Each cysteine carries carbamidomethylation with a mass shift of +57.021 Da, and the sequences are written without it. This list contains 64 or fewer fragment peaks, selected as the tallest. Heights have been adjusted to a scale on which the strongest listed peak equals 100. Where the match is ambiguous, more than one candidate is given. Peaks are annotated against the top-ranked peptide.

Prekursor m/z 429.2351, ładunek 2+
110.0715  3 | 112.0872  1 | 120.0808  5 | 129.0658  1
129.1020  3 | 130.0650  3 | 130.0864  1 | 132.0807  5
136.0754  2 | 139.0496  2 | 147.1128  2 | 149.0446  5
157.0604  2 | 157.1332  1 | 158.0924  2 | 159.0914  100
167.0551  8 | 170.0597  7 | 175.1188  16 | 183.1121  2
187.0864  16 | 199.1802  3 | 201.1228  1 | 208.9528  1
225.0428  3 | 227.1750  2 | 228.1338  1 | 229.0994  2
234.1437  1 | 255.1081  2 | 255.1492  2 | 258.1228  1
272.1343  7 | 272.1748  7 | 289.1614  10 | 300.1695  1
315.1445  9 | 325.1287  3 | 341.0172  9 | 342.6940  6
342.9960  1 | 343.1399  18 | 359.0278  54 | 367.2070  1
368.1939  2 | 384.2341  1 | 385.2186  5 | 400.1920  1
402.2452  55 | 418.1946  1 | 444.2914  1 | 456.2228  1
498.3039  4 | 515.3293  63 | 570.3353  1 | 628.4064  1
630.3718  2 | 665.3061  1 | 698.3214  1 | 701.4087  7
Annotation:
ion	m/z
y1+	175.1188
y2+	289.1614
y3+	402.2452
y4+	515.3293
y5+	701.4087
b2+	157.0604
b3+	343.1399
b4+	456.2228
y1-NH3+	158.0924
y2-NH3+	272.1343
y3-H2O+	384.2341
y3-NH3+	385.2186
y4-NH3+	498.3039
y5-NH3++	342.6940
b2-H2O+	139.0496
b3-H2O+	325.1287
a2+	129.0658
a3+	315.1445
internal IL-CO	199.1802
internal IL	227.1750
internal LN	228.1338
internal AW	258.1228
internal WI-CO	272.1748
internal WI	300.1695
imm(R-NH3)	112.0872
imm(W)	159.0914
Top hit: (fo)-GAWILNR
Probability correct: 85%
Other possibilities: other, probability 15%
PTMs: formylation on the N-terminus | Theoretical neutral mass: 856.4555 Da | Bonds covered: 5 of 6 | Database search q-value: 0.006 | Measured neutral mass: 856.456 Da | Order not fixed by the main ion series: G1-A2

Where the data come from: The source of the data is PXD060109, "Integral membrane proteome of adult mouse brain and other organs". Taxonomy: Mus musculus. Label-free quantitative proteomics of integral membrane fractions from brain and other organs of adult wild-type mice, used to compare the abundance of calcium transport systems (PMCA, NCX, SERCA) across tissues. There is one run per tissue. Sample details: genotype: wild type; material: bladder; extract: integral membrane fraction (carbonate-extracted); time: adult. Digestion: trypsin.